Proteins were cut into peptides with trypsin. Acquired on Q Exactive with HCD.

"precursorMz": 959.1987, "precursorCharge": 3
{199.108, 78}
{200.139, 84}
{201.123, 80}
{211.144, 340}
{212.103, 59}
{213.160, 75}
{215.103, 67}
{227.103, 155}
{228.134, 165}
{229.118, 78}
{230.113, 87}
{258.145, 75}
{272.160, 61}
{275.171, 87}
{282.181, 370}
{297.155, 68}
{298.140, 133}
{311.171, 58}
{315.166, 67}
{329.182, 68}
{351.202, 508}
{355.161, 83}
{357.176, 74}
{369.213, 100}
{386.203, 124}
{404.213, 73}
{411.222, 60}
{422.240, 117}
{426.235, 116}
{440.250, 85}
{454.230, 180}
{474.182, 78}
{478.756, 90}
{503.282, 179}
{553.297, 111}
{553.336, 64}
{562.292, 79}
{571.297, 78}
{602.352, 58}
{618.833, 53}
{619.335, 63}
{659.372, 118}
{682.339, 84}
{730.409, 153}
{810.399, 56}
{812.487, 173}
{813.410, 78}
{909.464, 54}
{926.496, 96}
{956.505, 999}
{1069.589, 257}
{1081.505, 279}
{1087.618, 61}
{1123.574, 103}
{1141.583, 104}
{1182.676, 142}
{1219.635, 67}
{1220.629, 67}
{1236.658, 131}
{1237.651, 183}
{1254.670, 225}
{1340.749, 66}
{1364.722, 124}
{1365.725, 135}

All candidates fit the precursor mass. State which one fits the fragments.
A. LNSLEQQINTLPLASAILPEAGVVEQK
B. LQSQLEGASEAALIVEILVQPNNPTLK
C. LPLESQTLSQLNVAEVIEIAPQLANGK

Choice A (LNSLEQQINTLPLASAILPEAGVVEQK). Compare the matched b and y ions: 17 for A, 1 for B and 1 for C.

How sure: very strong
Fragment ions: 275.171 y2 +QK, 404.213 y3 +E, 503.282 y4 +V, 602.352 y5 +V, 659.372 y6 +G, 730.409 y7 +A, 956.505 y9 +PE, 478.756 y9²⁺, 1069.589 y10 +L, 1182.676 y11 +I, 1340.749 y13 +SA, 228.134 b2 +LN, 315.166 b3 +S, 813.410 b7, 926.496 b8 +I, 1141.583 b10 +NT, 1254.670 b11 +L, 258.145 y2-NH3, 386.203 y3-H2O, 297.155 b3-H2O, 298.140 b3-NH3, 411.222 b4-NH3, 909.464 b8-NH3, 1123.574 b10-H2O, 1236.658 b11-H2O, 1237.651 b11-NH3, 200.139 a2, 199.108 internal PE-CO, 201.123 internal SL, 211.144 internal LP, 212.103 internal ASA-H2O, 227.103 internal PE, 229.118 internal VE, 230.113 internal ASA, 272.160 internal LAS, 282.181 internal PLA, 311.171 internal INT-H2O, 329.182 internal INT, 355.161 internal PEAG, 357.176 internal VEQ, 369.213 internal PLAS, 426.235 internal NTLP, 440.250 internal PLASA, 454.230 internal PEAGV, 553.297 internal PEAGVV, 553.336 internal PLASAI